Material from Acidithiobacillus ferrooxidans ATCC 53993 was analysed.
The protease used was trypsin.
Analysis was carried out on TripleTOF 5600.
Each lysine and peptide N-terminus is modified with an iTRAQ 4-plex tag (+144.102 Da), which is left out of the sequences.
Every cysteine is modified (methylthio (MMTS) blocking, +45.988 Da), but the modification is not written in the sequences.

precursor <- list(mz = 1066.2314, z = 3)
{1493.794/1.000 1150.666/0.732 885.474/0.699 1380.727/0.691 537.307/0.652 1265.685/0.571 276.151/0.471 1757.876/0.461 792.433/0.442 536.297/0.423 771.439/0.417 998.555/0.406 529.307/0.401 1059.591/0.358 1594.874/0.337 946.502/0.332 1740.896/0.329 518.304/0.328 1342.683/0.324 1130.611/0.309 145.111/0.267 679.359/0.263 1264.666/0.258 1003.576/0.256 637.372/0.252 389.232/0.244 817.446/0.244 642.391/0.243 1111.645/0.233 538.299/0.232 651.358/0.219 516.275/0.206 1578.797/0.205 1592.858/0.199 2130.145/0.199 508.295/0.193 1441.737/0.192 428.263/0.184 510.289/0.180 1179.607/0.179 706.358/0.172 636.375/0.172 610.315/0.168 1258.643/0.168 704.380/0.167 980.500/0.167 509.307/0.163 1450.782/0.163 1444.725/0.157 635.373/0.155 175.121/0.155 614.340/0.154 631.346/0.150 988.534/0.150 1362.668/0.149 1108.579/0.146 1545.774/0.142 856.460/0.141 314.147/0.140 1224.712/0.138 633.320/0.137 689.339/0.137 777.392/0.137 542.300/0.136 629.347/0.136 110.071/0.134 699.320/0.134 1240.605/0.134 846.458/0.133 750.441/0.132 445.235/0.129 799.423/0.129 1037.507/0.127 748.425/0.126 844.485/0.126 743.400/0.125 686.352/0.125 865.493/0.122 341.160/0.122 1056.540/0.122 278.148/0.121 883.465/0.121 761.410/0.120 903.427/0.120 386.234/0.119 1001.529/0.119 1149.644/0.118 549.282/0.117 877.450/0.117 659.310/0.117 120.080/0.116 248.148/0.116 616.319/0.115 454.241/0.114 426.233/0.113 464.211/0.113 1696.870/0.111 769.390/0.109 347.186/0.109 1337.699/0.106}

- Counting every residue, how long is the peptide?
  Number of residues: 28.

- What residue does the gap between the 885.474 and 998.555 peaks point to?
  The match is leucine or isoleucine (L/I): gap 113.081, residue mass 113.084.

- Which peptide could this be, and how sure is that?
  LGVDLENLLISQPDTGEQALEIADMLVR (prob. 0.99)

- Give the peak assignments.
  175.12 y1 | 426.23 ISQP internal | 518.30 y4 | 529.31 b4 | 616.32 y5-NH3 | 642.39 b5 | 686.35 y6-H2O | 704.38 y6 | 771.44 b6 | 817.45 y7 | 885.47 b7 | 946.50 y8 | 980.50 y27+++ | 998.56 b8 | 1059.59 y9 | 1111.65 b9 | 1130.61 y10 | 1224.71 b10 | 1441.74 y26++ | 1444.73 y13 | 1545.77 y14 | 1757.88 y16